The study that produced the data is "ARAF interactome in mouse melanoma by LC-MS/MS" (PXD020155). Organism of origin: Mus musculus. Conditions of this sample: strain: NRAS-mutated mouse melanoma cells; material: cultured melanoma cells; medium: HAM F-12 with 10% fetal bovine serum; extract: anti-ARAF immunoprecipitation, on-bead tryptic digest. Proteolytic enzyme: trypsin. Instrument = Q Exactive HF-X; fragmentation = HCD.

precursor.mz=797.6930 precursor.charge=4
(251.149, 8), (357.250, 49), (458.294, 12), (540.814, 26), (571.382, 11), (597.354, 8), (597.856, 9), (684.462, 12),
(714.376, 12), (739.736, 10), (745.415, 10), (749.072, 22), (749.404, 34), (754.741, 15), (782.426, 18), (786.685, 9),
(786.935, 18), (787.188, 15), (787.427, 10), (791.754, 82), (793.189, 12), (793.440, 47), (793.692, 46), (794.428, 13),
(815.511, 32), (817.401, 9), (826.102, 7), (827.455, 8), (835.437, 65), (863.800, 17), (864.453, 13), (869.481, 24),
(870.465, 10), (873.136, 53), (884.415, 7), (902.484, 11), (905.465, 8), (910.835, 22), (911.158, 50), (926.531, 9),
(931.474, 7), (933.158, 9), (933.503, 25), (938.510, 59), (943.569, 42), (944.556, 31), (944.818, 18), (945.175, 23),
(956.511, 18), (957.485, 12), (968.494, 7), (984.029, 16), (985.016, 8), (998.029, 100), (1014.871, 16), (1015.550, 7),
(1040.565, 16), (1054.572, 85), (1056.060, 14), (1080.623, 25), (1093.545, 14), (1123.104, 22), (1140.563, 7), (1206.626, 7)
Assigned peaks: 357.250: y3, 458.294: y4, 571.382: y5, 684.462: y6, 815.511: y7, 943.569: y8, 1080.623: y9, 540.814: y9++, 597.354: y10++, 714.376: b6, 827.455: b7, 956.511: b8, 869.481: b16++, 933.503: b17++, 998.029: b18++, 1054.572: b19++, 1123.104: b20++, 749.072: b20+++, 791.754: b21+++, 835.437: b22+++, 873.136: b23+++, 910.835: b24+++, 926.531: y8-NH3, 938.510: b8-H2O, 1140.563: b11-NH3, 793.189: prec-H2O++++, 793.440: prec-NH3++++, 251.149: internal LH, 597.856: y10++ isotope, 749.404: b20+++ isotope, 793.692: prec-NH3++++ isotope
Peptide: SLERDIIEGGSLRTPLQELHQMILTPIK, strong, 90%
Elemental formula: C140H239N39O43S
Precursor mass error: -0.2 ppm
Explained intensity: 68%
Measured neutral mass: 3186.743 Da
Stretches of unproven order: S1-I6, G9-L16, P26-K28